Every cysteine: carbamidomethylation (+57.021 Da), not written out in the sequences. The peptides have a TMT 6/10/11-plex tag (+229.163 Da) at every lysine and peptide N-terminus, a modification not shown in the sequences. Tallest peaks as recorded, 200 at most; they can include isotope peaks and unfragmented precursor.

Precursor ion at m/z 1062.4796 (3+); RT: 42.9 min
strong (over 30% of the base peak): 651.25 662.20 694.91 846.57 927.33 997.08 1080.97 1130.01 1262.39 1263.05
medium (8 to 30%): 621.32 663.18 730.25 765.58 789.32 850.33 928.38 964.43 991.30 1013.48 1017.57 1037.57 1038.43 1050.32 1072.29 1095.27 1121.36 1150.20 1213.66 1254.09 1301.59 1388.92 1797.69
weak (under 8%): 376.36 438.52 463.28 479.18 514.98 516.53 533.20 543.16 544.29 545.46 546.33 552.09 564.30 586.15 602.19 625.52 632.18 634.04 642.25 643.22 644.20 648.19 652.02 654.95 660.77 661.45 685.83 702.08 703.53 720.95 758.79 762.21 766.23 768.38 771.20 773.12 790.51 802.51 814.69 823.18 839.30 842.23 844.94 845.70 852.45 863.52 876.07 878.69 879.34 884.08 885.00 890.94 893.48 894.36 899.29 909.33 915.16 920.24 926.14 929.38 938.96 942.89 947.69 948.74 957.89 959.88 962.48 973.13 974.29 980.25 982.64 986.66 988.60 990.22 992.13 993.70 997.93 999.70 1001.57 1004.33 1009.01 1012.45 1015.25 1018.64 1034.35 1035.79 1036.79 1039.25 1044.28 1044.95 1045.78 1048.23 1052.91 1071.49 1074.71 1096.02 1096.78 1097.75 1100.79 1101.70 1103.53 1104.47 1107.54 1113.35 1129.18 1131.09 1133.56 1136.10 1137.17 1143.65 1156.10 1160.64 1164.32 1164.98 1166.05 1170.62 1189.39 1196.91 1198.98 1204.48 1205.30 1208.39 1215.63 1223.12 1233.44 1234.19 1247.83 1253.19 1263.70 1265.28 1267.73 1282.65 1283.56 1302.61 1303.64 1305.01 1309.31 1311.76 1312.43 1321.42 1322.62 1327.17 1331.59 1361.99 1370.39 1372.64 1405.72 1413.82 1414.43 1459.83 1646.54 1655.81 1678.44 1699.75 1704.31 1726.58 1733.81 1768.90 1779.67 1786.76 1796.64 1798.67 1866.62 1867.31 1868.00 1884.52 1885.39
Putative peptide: ESSEPPAPAS[+79.9663]S[+79.9663]PEAASPTEQGPAGTSK - 99%
Modified residues: phosphorylation on S10 and phosphorylation on S11
Error: -2.7 ppm
Share of listed intensity explained: 54%
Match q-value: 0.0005
Taxon: Homo sapiens
Residues whose order the peaks leave open: E1-S3, P5-A7, P8-A9, S10-E13, E19-Q20, P22-A23, S26-K27
Marked peaks:
- 463.28: y2
- 533.20: b3
- 564.30: y3
- 621.32: y4
- 651.25: y11^2
- 662.20: b4
- 663.18: b4 13C
- 694.91: y12^2
- 730.25: y13^2
- 765.58: y14^2
- 789.32: y6
- 790.51: y6 13C
- 846.57: y7
- 850.33: b15-H3PO4^2
- 927.33: b7
- 928.38: b7 13C
- 991.30: b17^2
- 997.08: y18-H3PO4^2
- 1072.29: y19-H2O^2
- 1095.27: b9
- 1103.53: y9
- 1104.47: y9 13C
- 1130.01: y20^2
- 1150.20: b21-H3PO4^2
- 1204.48: y10
- 1205.30: y10 13C
- 1213.66: y23-H3PO4^2 or y22^2
- 1262.39: b10 or y23^2
- 1301.59: y11
- 1302.61: y11 13C
- 1388.92: y12
- 1699.75: b15-H3PO4
- 1726.58: b14
- 1786.76: b16-H3PO4
- 1797.69: b15
- 1798.67: b15 13C

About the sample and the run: Organism of origin: Homo sapiens. Recorded for this sample: strain: HEK293T; material: cells; extract: phosphopeptide enrichment (Fe-NTA); fraction: 2. For digestion, trypsin was used. Acquired on Orbitrap Fusion Lumos with CID. Expect fragment mass errors of up to 0.5 m/z.